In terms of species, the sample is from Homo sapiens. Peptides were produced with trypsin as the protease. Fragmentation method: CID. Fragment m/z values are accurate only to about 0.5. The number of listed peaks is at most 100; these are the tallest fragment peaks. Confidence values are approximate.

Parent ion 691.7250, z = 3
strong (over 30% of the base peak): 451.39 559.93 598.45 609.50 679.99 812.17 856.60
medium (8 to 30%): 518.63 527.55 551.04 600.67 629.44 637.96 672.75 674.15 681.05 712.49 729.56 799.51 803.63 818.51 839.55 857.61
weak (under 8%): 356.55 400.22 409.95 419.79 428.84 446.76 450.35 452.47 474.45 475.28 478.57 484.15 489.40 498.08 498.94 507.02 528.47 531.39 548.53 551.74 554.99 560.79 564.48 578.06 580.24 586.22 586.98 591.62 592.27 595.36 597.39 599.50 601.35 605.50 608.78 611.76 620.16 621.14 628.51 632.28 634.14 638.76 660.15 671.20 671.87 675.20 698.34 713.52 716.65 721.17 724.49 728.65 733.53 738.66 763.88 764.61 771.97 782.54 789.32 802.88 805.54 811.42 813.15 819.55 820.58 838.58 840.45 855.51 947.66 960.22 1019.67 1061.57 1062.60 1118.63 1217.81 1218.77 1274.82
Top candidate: (+304.21)-ALSLEENGVGSNFK(+304.21)
ID confidence: 0.99
Lower-ranked matches: nothing close
Modified residues: a TMTpro tag on the N-terminus and a TMTpro tag on K14; Formula: C79[13C]14H151N19[15N]4O29; Cleavages seen: 10 of 13; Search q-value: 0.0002; From protein: Dedicator of cytokinesis protein 8 (DOCK8, Q8NF50); Measured neutral mass: 2072.153 Da; Residues whose order the peaks leave open: A1-L2, S3-E5
Peaks accounted for:
y1: 451.39
y1 iso1: 452.47
b2: 489.40
b8-H2O^2: 551.04
b8^2: 559.93
y2: 598.45
y2 iso1: 599.50
b9-H2O^2: 600.67
b9^2: 609.50
b10^2: 637.96
y3: 712.49
y3 iso1: 713.52
b12-H2O^2: 729.56
y4: 799.51
b13^2: 812.17
b5: 818.51
b5 iso1: 819.55
y5-H2O: 838.58
y5-NH3: 839.55
y5-NH3 iso1: 840.45
y5: 856.60
y5 iso1: 857.61
b6: 947.66
b7: 1061.57
b7 iso1: 1062.60
b8: 1118.63
b9: 1217.81
b9 iso1: 1218.77
b10: 1274.82